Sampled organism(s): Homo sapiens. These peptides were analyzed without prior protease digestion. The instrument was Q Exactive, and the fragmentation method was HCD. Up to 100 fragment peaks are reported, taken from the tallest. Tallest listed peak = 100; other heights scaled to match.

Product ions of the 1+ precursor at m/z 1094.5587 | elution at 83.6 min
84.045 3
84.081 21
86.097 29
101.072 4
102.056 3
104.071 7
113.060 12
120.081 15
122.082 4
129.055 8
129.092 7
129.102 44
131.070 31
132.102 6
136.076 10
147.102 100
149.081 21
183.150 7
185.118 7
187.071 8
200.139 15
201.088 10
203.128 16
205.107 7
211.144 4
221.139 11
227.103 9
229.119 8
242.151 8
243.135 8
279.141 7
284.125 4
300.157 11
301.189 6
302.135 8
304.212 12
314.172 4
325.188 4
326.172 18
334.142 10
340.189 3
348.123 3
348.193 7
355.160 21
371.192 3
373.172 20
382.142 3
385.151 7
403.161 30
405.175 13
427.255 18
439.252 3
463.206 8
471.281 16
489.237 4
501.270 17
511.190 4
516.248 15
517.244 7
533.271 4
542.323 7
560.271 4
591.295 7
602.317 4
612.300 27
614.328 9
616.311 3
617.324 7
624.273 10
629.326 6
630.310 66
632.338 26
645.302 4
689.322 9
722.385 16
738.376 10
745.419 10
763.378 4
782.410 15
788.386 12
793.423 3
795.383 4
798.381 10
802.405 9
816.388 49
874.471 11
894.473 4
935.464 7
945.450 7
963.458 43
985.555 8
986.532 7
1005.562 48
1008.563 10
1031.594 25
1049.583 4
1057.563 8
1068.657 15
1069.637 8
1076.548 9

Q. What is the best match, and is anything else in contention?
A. AETAKEWFL 90%

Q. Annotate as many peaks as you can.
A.
* 84.045 = immonium E-H2O
* 84.081 = immonium K-NH3
* 86.097 = immonium L/I
* 102.056 = immonium E
* 120.081 = immonium F
* 132.102 = y1
* 201.088 = b2
* 301.189 = TAK internal
* 302.135 = b3
* 355.160 = b4-H2O
* 373.172 = b4
* 501.270 = b5
* 591.295 = KEWF internal
* 602.317 = a6
* 612.300 = b6-H2O
* 630.310 = b6
* 722.385 = y5
* 793.423 = y6
* 798.381 = b7-H2O
* 816.388 = b7
* 894.473 = y7
* 935.464 = a8
* 945.450 = b8-H2O
* 963.458 = b8
* 1076.548 = p-H2O

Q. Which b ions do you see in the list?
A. b2, b3, b4, b5, b6, b7 and b8.

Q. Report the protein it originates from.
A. Glucose-6-phosphate isomerase (GPI, P06744), residues 222 to 230.

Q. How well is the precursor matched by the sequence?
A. m/z calculated: 1094.5517. Resulting error: +6.4 ppm.